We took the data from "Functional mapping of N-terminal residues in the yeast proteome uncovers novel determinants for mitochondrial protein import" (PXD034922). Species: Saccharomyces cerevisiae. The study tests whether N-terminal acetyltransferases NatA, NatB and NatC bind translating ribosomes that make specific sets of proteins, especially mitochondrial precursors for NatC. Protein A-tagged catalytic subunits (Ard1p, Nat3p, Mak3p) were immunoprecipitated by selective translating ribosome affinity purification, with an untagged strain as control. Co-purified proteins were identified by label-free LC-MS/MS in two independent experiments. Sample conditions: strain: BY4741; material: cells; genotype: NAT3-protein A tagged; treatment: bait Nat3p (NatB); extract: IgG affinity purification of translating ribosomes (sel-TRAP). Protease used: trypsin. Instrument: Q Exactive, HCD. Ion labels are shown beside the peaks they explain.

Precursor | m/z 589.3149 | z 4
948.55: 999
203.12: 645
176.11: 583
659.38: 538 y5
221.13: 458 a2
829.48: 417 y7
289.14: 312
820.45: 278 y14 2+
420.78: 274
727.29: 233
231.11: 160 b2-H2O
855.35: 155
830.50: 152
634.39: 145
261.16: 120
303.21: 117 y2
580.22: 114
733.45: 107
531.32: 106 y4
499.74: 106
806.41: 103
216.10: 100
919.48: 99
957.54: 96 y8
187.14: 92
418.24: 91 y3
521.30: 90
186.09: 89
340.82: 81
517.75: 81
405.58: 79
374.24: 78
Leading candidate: FTDLTHPELIETQGLQIDRK
Match confidence: 90%
PTMs: none
Chemical formula: C104H168N28O34
Calculated monoisotopic mass: 2353.2278 Da
Mass error: +1.2 ppm
Cleavages seen: 7 of 19
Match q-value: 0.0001
From protein: Ribosome biogenesis protein BMS1 (BMS1, Q08965)
Protein positions: 249-268
Protein's organism: Saccharomyces cerevisiae
Precursor neutral mass: 2353.230 Da